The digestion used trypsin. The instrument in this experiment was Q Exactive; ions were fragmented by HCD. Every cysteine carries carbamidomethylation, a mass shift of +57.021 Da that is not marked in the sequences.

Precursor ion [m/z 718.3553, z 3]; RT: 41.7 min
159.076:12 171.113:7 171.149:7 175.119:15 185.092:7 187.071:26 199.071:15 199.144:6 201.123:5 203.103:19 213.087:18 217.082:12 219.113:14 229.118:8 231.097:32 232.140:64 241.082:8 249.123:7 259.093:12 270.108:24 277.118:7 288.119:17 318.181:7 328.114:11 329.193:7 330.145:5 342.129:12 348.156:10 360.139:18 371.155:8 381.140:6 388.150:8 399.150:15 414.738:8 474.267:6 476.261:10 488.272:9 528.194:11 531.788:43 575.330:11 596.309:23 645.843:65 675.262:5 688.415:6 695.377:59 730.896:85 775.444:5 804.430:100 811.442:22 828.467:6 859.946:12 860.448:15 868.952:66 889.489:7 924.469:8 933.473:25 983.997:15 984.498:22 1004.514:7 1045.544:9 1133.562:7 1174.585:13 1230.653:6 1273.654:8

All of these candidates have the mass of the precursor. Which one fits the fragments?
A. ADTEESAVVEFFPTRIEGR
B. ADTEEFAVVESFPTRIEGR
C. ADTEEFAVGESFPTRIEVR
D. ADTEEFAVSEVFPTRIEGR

Select B (ADTEEFAVVESFPTRIEGR). Number of matched b and y ions: 12 for A, 17 for B, 10 for C and 15 for D.

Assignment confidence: almost certain
Peak labels:
ion	m/z
a2+	159.08
internal-AV	171.11
internal-VV-CO	171.15
y1+	175.12
b2+	187.07
internal-DT-H2O	199.07
internal-VV	199.14
internal-VE-CO	201.12
internal-TE-CO	203.10
internal-TE-H2O	213.09
internal-DT	217.08
internal-FA	219.11
internal-VE	229.12
internal-TE	231.10
y2+	232.14
internal-EE-H2O	241.08
internal-EF-CO	249.12
internal-EE	259.09
b3-H2O+	270.11
internal-EF	277.12
b3+	288.12
internal-FAV	318.18
internal-EFA-H2O	330.15
internal-TEE-H2O	342.13
internal-EFA	348.16
internal-TEE	360.14
b4-H2O+	399.15
y7++	414.74
y4+	474.27
y8++	488.27
b5-H2O+	528.19
y9++	531.79
y10++	596.31
y11++	645.84
b6-H2O+	675.26
y12++	695.38
y13++	730.90
y14++	804.43
y7-NH3+	811.44
y7+	828.47
y15-H2O++	859.95
y15-H2O++ isotope	860.45
y15++	868.95
y16-H2O++	924.47
y16++	933.47
y17++	984.00
y17++ isotope	984.50
y9-NH3+	1045.54
y10-NH3+	1174.59
y11-NH3+	1273.65